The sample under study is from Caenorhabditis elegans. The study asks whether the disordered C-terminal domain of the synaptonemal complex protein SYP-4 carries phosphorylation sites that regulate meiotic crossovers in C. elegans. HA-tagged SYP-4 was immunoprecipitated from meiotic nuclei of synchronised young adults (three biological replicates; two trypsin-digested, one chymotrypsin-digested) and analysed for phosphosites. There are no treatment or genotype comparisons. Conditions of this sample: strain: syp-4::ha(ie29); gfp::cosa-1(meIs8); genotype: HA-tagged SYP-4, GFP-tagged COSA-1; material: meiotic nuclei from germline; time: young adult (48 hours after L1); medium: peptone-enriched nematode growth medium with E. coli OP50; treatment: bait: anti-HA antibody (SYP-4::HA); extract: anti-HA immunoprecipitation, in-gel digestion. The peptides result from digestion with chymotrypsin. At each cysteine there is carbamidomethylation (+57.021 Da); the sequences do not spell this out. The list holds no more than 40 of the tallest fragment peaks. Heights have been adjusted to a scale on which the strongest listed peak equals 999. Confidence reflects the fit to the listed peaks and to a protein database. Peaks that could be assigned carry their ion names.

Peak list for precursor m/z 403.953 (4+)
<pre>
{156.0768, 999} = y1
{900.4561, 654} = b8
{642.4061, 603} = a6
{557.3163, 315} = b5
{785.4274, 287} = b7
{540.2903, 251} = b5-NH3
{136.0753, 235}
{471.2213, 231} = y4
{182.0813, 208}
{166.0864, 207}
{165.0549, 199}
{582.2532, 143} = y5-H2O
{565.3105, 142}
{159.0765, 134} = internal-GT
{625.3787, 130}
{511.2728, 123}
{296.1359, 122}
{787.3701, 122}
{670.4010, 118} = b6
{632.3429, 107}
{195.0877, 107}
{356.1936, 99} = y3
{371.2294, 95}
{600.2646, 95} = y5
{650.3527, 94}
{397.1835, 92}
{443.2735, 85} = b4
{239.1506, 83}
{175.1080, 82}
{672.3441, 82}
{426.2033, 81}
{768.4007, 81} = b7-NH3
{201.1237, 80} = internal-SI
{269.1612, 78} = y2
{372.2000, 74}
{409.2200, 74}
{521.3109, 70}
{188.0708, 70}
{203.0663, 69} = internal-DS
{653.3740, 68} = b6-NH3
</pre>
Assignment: RKGTNIDDIEDSIH
Confidence: high
PTMs: none; Matched intensity: 63%; Bond coverage: 10 of 13; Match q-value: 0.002; Protein: Ribosome biogenesis protein NOP53 (Y39B6A.33, Q9NEU5); Protein positions: 21-34; Neutral mass: 1611.783 Da; Order not fixed by the main ion series: R1-T4